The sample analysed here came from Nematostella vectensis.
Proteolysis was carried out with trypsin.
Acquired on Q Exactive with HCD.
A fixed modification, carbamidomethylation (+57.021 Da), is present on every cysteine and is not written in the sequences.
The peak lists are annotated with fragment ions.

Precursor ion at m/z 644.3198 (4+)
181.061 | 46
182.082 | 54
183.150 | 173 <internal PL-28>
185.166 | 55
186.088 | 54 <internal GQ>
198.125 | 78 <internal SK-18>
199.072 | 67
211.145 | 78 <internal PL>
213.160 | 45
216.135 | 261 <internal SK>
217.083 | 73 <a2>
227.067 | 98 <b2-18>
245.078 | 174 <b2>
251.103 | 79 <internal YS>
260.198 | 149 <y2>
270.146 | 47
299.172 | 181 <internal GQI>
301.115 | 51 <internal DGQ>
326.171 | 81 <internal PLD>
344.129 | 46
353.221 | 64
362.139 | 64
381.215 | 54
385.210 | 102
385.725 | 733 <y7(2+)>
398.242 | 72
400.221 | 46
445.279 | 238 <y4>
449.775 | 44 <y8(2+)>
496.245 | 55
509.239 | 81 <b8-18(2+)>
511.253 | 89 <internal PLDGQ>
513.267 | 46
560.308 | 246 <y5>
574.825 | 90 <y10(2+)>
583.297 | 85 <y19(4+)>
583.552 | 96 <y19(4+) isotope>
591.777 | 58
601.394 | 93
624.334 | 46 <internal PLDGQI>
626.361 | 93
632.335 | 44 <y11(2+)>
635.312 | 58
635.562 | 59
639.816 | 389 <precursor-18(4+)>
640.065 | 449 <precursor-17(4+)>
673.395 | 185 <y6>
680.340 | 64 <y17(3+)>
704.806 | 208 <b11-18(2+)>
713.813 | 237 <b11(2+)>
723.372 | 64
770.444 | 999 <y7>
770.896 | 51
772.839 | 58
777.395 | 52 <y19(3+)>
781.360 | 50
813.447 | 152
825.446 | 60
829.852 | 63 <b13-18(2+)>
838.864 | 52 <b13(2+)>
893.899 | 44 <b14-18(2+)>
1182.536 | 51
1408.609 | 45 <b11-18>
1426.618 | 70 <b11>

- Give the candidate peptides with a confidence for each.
  EDYKDRIDEFDYSKPLDGQIK
Probability: 0.99
Not ruled out: -